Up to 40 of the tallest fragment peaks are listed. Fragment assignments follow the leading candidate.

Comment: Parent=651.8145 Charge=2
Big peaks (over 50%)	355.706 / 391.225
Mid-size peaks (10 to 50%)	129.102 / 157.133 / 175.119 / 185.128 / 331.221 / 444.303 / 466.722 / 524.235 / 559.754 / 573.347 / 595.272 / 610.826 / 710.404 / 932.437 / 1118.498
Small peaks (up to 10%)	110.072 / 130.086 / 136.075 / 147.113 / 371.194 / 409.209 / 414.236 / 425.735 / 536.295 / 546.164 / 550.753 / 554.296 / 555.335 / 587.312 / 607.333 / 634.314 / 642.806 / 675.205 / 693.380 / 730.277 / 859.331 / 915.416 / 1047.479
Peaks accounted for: 355.706 (y5^2+) | 391.225 (y6^2+) | 175.119 (y1) | 466.722 (y7^2+) | 559.754 (y9^2+) | 573.347 (y4) | 932.437 (y7) | 444.303 (y3) | 185.128 (b2) | 595.272 (y10^2+) | 710.404 (y5) | 1118.498 (y9) | 157.133 (a2) | 524.235 (y8^2+) | 331.221 (y2) | 110.072 (imm. H) | 536.295 (internal HELR) | 642.806 (precursor-H2O^2+) | 730.277 (b7) | 371.194 (b4) | 859.331 (b8) | 555.335 (y4-H2O) | 693.380 (y5-NH3) | 550.753 (y9-H2O^2+) | 915.416 (y7-NH3)
Putative peptide: LAADC[Trioxidation]AHELRR
Certainty: good, 90%
Modifications: trioxidation on C5
Chemical formula: C51H87N19O19S
Theoretical neutral mass: 1301.6146 Da
Mass error: -0.1 ppm
Explained intensity: 85%
Bond coverage: 10 of 10
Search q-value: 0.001

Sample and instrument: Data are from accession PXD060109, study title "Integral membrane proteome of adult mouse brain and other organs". The sample is from Mus musculus. Recorded for this sample: genotype: wild type; material: intestine; extract: integral membrane fraction (carbonate-extracted); time: adult. Digested with trypsin.